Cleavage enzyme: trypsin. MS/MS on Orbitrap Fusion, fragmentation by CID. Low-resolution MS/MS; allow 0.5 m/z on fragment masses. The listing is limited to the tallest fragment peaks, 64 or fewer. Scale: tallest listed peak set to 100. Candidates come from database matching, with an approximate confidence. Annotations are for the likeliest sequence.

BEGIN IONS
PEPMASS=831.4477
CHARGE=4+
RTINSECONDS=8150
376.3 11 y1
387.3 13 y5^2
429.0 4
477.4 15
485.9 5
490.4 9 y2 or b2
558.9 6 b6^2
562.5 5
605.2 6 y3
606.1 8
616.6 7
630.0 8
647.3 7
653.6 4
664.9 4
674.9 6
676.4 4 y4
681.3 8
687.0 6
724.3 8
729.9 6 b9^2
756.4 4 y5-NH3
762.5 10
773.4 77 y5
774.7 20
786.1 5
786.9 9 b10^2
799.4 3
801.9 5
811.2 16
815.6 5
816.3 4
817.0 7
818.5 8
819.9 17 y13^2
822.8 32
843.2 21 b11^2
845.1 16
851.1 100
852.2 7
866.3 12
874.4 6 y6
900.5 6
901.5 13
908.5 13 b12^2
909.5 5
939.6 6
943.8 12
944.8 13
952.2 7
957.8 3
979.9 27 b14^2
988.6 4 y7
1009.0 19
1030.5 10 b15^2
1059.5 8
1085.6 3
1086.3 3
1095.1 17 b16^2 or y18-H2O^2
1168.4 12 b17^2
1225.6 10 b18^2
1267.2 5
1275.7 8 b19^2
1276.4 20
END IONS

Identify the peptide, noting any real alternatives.
(tmt)-LFGK(tmt)PDDNLLIMAATEM(ox)NTPADNK(tmt) [probable, 95%]; or (tmt)-LFGK(tmt)PDDNLLIM(ox)AATEMNTPADNK(tmt) [outside chance, 5%]
Positional isomers that this scan does not fully resolve.

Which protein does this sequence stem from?
glycine dehydrogenase (aminomethyl-transferring) (PAPYR_3126, A0ABQ8UMW0), residues 446 to 469; the same sequence is also encoded elsewhere (other genes: 1).

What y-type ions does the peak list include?
y1, y3, y4, y5, y6, y7 and y13.

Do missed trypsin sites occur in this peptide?
No, none.